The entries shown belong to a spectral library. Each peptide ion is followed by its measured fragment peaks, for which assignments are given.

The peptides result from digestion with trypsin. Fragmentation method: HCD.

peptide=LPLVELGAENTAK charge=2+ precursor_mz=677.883
147.112 9 y1+
173.128 3
175.119 6
183.149 66 a2+
185.165 10 int(LV-CO)
201.123 8 y2-NH3+
203.117 3
211.144 100 b2+
213.159 3 int(LV)
218.149 9 y2+
228.098 3
229.118 3 int(VE)
232.140 7
246.108 9
267.115 7
272.159 3
295.110 6
310.212 33 int(PLV)
319.197 6 y3+
324.228 40 b3+
331.199 3
341.180 6
342.200 6 int(LVE)
345.224 19
359.192 14
371.239 8
395.301 16 a4+
411.261 3
416.219 3
423.299 12 b4+
433.240 18 y4+
439.254 24 int(PLVE)
444.281 3
454.269 3
460.252 10
472.276 9
524.347 8 a5+
552.340 22 b5+
562.285 11 y5+
571.799 6
572.301 7
589.291 15
609.363 3 int(PLVELG)
620.326 3
621.337 30 y12++
633.320 10 y6+
690.340 82 y7+
731.416 3
752.353 16
803.424 50 y8+
839.389 14
859.479 8
914.456 15 y9-H2O+
926.416 12
932.467 84 y9+
988.524 7
1023.434 7
1031.535 78 y10+
1040.469 8
1059.554 11
1141.504 3
1143.561 3
1144.615 40 y11+
1241.669 9 y12+
Probability: 99%